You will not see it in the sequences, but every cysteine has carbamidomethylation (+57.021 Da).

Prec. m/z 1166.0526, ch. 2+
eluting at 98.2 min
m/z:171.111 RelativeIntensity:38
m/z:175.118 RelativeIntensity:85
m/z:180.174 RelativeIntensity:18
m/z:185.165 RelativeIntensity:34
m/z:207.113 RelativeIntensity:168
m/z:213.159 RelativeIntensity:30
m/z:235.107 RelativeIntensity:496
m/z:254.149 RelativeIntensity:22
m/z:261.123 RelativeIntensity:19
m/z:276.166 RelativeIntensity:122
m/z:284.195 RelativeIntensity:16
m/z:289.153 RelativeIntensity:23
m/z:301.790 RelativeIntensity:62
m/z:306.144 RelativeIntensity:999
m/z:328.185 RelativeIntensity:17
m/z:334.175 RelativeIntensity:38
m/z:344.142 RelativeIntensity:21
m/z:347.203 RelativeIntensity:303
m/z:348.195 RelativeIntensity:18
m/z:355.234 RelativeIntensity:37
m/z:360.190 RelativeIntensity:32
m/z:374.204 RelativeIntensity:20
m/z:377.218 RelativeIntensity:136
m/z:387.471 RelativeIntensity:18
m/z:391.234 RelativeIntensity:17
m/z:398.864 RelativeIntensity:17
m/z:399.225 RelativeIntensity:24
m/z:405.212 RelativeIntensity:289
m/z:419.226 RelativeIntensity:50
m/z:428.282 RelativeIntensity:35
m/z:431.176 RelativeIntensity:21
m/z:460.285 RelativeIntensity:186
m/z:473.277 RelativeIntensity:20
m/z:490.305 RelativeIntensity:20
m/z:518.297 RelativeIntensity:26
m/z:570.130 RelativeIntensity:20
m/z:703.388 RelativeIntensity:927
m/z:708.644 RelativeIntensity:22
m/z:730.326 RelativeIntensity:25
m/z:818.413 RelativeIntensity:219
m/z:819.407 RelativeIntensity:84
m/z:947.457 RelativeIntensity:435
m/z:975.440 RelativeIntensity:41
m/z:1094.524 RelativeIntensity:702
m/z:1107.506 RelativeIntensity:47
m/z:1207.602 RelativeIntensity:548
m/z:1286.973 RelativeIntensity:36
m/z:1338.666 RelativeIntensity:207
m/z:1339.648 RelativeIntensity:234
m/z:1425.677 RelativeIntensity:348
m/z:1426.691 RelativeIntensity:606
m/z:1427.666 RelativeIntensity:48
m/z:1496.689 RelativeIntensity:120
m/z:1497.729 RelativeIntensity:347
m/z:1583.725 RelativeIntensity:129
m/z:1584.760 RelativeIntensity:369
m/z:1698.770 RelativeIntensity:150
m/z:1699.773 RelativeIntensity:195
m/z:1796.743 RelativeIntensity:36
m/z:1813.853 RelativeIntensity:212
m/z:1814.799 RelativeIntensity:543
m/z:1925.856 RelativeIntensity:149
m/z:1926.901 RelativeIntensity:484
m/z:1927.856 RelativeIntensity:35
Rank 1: AYAVLDDSASMLFEDGWIATR
Assignment confidence: very high
Alternative assignments: -
Chemical formula: C104H155N25O34S
Explained intensity: 66%
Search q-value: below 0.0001
From protein: alpha-glucosidase (SMACR_08406, A0A8S8ZKS2)
Fragment assignments: 175.118 = y1, 276.166 = y2, 347.203 = y3, 460.285 = y4, 703.388 = y6, 818.413 = y7, 947.457 = y8, 1094.524 = y9, 1207.602 = y10, 1425.677 = y12, 1698.770 = y15, 1926.901 = y17, 235.107 = b2, 306.144 = b3, 405.212 = b4, 518.297 = b5, 975.440 = b10-18, 207.113 = a2, 377.218 = a4, 490.305 = a5, 171.111 = int(AV), 185.165 = int(VL-28), 213.159 = int(VL), 284.195 = int(AVL), 328.185 = int(VLD), 334.175 = int(YAV), 344.142 = int(LDD), 399.225 = int(AVLD), 431.176 = int(LDDS), 1699.773 = y15 iso1

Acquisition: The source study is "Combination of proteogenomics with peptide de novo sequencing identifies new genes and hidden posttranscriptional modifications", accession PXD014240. Species sampled: Sordaria macrospora. Conditions of this sample: strain: R19027 (wild type); genotype: wild type; genome: PRJNA391581; material: mycelium; time: 7 days; medium: BMM liquid medium; method: trypsin digestion, pH 8. Enzyme used for proteolysis: trypsin.